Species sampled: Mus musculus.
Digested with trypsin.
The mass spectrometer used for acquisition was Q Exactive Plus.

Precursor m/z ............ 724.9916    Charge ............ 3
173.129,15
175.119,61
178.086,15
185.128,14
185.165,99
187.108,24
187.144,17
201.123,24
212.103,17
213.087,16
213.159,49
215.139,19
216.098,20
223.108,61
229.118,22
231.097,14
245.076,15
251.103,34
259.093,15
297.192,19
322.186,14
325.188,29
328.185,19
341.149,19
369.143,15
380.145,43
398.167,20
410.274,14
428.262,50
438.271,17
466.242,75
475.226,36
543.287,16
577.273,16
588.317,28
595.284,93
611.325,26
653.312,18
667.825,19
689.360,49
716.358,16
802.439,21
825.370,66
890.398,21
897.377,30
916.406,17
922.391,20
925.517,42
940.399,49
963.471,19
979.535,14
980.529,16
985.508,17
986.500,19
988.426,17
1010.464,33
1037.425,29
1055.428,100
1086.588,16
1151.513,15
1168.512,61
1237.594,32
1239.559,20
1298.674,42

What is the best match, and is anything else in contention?
VIDFDENTALDDTEEGSFR
Estimated confidence: 99%

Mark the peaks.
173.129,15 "unknown"
175.119,61 "y1"
178.086,15 "unknown"
185.128,14 "int AL"
185.165,99 "a2"
187.108,24 "unknown"
187.144,17 "unknown"
201.123,24 "int ID-CO"
212.103,17 "unknown"
213.087,16 "int TE-H2O"
213.159,49 "b2"
215.139,19 "unknown"
216.098,20 "int NT"
223.108,61 "unknown"
229.118,22 "int ID"
231.097,14 "int TE"
245.076,15 "int DE"
251.103,34 "unknown"
259.093,15 "int EE"
297.192,19 "unknown"
322.186,14 "y2"
325.188,29 "unknown"
328.185,19 "b3"
341.149,19 "unknown"
369.143,15 "unknown"
380.145,43 "unknown"
398.167,20 "unknown"
410.274,14 "unknown"
428.262,50 "unknown"
438.271,17 "unknown"
466.242,75 "y4"
475.226,36 "unknown"
543.287,16 "unknown"
577.273,16 "y5-H2O"
588.317,28 "unknown"
595.284,93 "y5"
611.325,26 "unknown"
653.312,18 "unknown"
667.825,19 "unknown"
689.360,49 "unknown"
716.358,16 "unknown"
802.439,21 "unknown"
825.370,66 "y7"
890.398,21 "unknown"
897.377,30 "unknown"
916.406,17 "b8-H2O"
922.391,20 "y8-H2O"
925.517,42 "unknown"
940.399,49 "y8"
963.471,19 "unknown"
979.535,14 "unknown"
980.529,16 "unknown"
985.508,17 "unknown"
986.500,19 "unknown"
988.426,17 "b9-NH3"
1010.464,33 "unknown"
1037.425,29 "y9-H2O"
1055.428,100 "y9"
1086.588,16 "unknown"
1151.513,15 "unknown"
1168.512,61 "y10"
1237.594,32 "unknown"
1239.559,20 "y11"
1298.674,42 "unknown"

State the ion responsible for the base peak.
The signal at m/z 1055.428 is annotated y9: the last 9 residues (DDTEEGSFR), charge 1+.

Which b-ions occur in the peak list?
b2 and b3.

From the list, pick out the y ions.
y1, y2, y4, y5, y7, y8, y9, y10 and y11.

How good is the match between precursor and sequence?
From the calculated m/z, 724.9904, an error of +1.6 ppm follows.